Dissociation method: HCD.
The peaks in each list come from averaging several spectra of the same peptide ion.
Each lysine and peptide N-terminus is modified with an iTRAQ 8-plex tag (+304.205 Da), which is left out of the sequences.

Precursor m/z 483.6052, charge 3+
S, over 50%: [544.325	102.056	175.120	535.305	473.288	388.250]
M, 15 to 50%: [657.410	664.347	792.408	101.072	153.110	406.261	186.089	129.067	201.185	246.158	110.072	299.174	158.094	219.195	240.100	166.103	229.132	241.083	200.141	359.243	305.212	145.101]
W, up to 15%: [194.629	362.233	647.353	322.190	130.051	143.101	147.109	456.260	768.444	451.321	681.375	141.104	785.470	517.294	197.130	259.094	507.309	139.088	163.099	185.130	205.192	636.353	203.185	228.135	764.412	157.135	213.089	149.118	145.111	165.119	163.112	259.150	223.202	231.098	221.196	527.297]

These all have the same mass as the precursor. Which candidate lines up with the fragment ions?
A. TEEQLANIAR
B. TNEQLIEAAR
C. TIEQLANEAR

Candidate A. Matched ions (b and y): 11 for A, 3 for B and 3 for C.

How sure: 99%
Peaks accounted for: Imm-Q at 101.072; Imm-E at 102.056; internal LA-CO at 157.135; y1-NH3 at 158.094; y1 at 175.120; internal LA at 185.130; internal AN at 186.089; internal NI-CO at 200.141; internal NI at 228.135; y2-NH3 at 229.132; internal EE-CO at 231.098; internal EE-H2O at 241.083; y2 at 246.158; internal EE at 259.094; internal LAN at 299.174; whole tag at 305.212; y3 at 359.243; b1 at 406.261; y4-NH3 at 456.260; y4 at 473.288; a2 at 507.309; b2-H2O at 517.294; y5-NH3 at 527.297; b2 at 535.305; y5 at 544.325; a3 at 636.353; y6 at 657.410; b3 at 664.347; a4 at 764.412; y7-NH3 at 768.444; y7 at 785.470; b4 at 792.408